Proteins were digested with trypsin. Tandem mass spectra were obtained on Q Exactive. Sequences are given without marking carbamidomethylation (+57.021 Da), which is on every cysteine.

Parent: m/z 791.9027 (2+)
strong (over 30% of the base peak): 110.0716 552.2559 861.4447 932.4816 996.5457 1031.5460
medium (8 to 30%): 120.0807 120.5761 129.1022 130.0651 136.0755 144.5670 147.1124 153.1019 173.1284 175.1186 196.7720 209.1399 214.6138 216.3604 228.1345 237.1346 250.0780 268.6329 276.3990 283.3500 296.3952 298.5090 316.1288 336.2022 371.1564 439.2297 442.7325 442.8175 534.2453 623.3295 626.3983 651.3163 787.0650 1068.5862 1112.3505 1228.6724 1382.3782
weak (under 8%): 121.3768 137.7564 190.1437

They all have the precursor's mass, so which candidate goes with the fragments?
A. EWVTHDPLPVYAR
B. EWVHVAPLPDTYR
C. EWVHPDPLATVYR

Selected: B, EWVHVAPLPDTYR. Count of matched b and y ions: 2 for A, 6 for B and 4 for C.

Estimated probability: 0.99
What each peak is:
110.07  imm(H)
861.44  y7
1031.55  y9
552.26  b4
237.13  int. VH
439.23  y3
534.25  b4-18
336.20  int. VHV
209.14  int. VH-28
316.13  b2
175.12  y1
136.08  imm(Y)